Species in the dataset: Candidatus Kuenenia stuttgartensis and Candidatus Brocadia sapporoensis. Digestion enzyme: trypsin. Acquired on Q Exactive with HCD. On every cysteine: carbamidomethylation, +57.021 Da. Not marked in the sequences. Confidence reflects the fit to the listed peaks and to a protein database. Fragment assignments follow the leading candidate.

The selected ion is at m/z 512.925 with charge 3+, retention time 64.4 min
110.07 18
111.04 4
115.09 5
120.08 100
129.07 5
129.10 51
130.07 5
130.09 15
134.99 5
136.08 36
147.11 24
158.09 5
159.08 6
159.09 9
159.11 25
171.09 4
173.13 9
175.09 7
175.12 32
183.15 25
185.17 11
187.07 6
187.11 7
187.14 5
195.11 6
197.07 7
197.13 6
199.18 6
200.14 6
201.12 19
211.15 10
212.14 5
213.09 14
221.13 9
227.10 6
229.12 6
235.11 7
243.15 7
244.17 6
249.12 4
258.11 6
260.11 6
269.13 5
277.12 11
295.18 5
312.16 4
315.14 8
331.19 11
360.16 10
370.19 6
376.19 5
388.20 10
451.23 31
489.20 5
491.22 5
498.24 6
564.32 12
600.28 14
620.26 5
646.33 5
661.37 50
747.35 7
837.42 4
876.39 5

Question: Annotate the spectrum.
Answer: 175.12 y1 +R; 451.23 y3 +FE; 564.32 y4 +I; 661.37 y5 +P; 331.19 y5++; 388.20 b3 +KMQ; 600.28 b5 +PD; 747.35 b6 +F; 158.09 y1-NH3; 370.19 b3-H2O; 360.16 int PDF; 489.20 int PDFE; 120.08 imm. F

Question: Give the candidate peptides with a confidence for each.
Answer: KMQPDFEPIFER
Confidence in the match: confident, 99%

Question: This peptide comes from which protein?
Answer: CO-methylating acetyl-CoA synthase (acsB, Q1PYY9, Kuenenia stuttgartiensis), residues 393 to 404; number of other genes with the same peptide: 1.

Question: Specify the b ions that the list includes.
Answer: b3, b5 and b6.

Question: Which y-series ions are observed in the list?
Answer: y1, y3, y4 and y5.